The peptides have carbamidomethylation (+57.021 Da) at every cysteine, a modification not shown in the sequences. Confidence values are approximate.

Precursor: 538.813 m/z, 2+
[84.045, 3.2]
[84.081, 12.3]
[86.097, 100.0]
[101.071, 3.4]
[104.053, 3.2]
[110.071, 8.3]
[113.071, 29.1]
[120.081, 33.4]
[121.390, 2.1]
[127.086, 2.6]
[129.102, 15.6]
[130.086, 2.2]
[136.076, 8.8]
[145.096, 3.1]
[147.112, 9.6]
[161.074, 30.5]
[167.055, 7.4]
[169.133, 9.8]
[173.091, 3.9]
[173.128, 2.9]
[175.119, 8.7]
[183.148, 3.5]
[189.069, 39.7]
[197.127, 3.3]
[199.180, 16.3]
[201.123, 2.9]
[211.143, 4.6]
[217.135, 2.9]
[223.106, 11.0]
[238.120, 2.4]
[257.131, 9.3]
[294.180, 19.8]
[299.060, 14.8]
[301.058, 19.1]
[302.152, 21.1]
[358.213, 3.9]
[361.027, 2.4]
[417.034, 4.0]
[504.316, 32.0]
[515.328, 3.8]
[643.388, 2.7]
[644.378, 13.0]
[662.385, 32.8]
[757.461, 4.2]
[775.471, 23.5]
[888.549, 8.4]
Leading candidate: GMLLGTPLFK
ID confidence: 99%
Modified residues: none; Elemental formula: C51H85N11O12S; Calculated mass: 1075.6100 Da; Share of listed intensity explained: 69%; Bond coverage: 6 of 9; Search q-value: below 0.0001; Neutral mass: 1075.611 Da; Order taken from the database: G1-M2, G5-T6, P7-L8
Ion assignments: 84.081 [immonium K-NH3], 86.097 [immonium L/I], 104.053 [immonium M], 120.081 [immonium F], 129.102 [y1-H2O], 130.086 [y1-NH3], 147.112 [y1], 161.074 [a2], 183.148 [int. PL-CO], 189.069 [b2], 211.143 [int. PL], 294.180 [y2], 302.152 [b3], 358.213 [int. MLL], 504.316 [y4], 644.378 [y6-H2O], 662.385 [y6], 757.461 [y7-H2O], 775.471 [y7], 888.549 [y8]

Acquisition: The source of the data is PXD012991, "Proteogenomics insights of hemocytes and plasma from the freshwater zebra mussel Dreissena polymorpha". Biological source: Dreissena polymorpha. The proteins had been digested by trypsin. Which instrument? Q Exactive.